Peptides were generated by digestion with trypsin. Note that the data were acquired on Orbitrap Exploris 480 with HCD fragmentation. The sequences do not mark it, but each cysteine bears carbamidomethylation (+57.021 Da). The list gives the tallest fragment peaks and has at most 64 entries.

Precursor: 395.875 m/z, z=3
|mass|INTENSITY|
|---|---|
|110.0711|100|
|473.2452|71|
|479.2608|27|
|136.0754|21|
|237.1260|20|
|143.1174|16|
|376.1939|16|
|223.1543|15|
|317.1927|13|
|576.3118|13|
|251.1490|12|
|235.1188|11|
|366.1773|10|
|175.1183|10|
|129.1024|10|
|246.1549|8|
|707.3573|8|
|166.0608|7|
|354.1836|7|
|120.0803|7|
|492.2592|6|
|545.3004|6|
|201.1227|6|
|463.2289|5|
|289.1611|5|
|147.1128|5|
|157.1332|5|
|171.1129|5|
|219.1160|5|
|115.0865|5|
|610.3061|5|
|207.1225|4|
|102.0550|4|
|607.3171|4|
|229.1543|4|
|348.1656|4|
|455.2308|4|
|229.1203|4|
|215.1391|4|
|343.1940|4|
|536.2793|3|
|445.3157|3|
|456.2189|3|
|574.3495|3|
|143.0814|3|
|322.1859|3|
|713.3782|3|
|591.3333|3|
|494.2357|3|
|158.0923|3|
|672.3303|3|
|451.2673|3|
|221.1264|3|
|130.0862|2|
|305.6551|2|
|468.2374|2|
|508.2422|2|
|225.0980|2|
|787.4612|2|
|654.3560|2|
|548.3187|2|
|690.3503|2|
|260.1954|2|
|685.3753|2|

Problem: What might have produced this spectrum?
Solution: HIDIPHPSGGR
Match confidence: very strong
Next best: n/a

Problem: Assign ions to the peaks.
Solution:
110.0711  immonium H
473.2452  y5
479.2608  b4
237.1260  y5^2
376.1939  y4
223.1543  a2
576.3118  b5
251.1490  b2
235.1188  int. PH
366.1773  b3
175.1183  y1
707.3573  y7
354.1836  y7^2
463.2289  int. DIPH
289.1611  y3
610.3061  y6
207.1225  int. PH-CO
348.1656  b3-H2O
455.2308  y5-H2O
456.2189  y5-NH3
713.3782  b6
158.0923  y1-NH3
451.2673  a4
305.6551  y6^2
468.2374  y9^2
548.3187  a5
685.3753  a6
Another precursor seems to contribute: IHAVDATYAAR [z=3] - y2 246.1549, y3 317.1927, b3 322.1859, b5 536.2793, b6 607.3171